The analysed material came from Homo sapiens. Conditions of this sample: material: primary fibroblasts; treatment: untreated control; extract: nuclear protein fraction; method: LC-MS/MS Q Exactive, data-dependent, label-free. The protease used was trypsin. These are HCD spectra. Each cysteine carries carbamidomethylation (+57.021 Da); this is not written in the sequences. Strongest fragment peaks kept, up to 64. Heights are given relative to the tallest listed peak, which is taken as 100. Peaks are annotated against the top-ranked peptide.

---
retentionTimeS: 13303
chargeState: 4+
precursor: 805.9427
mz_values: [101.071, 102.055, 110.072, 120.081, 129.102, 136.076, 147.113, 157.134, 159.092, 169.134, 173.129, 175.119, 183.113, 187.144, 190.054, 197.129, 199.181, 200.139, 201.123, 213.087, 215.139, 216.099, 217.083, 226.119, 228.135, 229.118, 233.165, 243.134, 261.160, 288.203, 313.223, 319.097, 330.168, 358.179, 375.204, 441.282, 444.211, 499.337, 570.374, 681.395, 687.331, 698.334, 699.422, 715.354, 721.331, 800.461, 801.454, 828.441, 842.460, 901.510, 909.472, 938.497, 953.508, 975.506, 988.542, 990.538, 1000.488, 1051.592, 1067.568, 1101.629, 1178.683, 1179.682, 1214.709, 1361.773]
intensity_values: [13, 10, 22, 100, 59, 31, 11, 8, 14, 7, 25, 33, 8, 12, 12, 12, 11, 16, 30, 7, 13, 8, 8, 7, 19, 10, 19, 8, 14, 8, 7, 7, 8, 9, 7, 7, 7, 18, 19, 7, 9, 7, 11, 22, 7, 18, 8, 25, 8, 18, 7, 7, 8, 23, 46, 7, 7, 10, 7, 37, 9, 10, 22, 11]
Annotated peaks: 102.055 -> immonium E; 120.081 -> immonium F; 169.134 -> internal PV-CO; 173.129 -> internal LS-CO; 175.119 -> y1; 183.113 -> b2-NH3; 187.144 -> internal IT-CO; 197.129 -> internal PV; 200.139 -> b2; 201.123 -> internal LS; 215.139 -> internal IT; 216.099 -> internal TN; 217.083 -> internal SE; 228.135 -> internal LN; 233.165 -> internal IF-CO; 243.134 -> internal EL; 261.160 -> internal IF; 313.223 -> b3; 330.168 -> internal SEL; 358.179 -> b7++; 375.204 -> internal FLN; 441.282 -> b5; 444.211 -> internal NSEL; 499.337 -> y4; 570.374 -> y5; 681.395 -> y12++; 698.334 -> b7-NH3; 699.422 -> y6; 715.354 -> b7; 800.461 -> y7; 828.441 -> b8; 901.510 -> y8; 953.508 -> y17++; 975.506 -> b9; 988.542 -> y9; 1101.629 -> y10; 1214.709 -> y11; 1361.773 -> y12
Best match: KALGANCIFLNITNSELFILSTTEAPVKR (very high)
Chemical formula: C144H238N38O43S; Backbone bonds with an ion: 17 of 28; Protein: RNA-binding protein FXR2 (FXR2, P51116); Organism: Homo sapiens; Observed mass: 3219.742 Da